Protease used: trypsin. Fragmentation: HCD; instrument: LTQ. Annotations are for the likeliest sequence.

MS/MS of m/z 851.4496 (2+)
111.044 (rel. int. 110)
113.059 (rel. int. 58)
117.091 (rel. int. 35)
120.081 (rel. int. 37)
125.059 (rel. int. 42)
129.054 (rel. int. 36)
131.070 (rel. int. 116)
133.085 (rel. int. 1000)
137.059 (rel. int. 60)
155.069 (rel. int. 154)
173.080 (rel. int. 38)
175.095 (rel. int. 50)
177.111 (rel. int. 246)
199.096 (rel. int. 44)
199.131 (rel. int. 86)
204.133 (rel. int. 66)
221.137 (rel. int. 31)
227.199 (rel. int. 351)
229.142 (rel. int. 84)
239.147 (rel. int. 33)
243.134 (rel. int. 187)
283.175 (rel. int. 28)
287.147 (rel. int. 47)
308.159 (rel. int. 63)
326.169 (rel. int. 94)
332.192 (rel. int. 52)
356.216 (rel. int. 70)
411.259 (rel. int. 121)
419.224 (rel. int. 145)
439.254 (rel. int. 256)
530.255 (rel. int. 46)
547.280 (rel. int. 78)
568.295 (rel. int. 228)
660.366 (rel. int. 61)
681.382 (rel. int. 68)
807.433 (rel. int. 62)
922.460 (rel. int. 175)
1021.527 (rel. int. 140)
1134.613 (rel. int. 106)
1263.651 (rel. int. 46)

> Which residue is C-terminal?
The residue is lysine (K).

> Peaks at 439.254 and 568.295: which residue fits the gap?
Gap: 129.041 | Match: glutamate (E) | Residue mass: 129.043

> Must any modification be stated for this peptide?
Yes, it is modified: cyclisation to pyroglutamate on the N-terminus.

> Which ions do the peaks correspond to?
204.133 → y2 +GK
332.192 → y4 +GA
419.224 → y5 +S
547.280 → y6 +Q
660.366 → y7 +I
807.433 → y8 +F
922.460 → y9 +D
1021.527 → y10 +V
1134.613 → y11 +L
1263.651 → y12 +E
326.169 → b3 +(-17.03)-QTL
439.254 → b4 +L
568.295 → b5 +E
681.382 → b6 +L
530.255 → y6-NH3
308.159 → b3-H2O
411.259 → a4
356.216 → internal-LLE
120.081 → F immonium

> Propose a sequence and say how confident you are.
(-17.03)-QTLLELVDFIQSGAGK - good

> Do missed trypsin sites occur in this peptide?
Count: 0.

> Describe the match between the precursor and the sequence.
That is an error of -8.1 ppm, since the calculated m/z is 851.4565.

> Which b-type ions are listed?
b3, b4, b5 and b6.

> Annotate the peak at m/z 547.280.
The ion at m/z 547.280 is y6, corresponding to the last 6 residues (QSGAGK), charge 1+.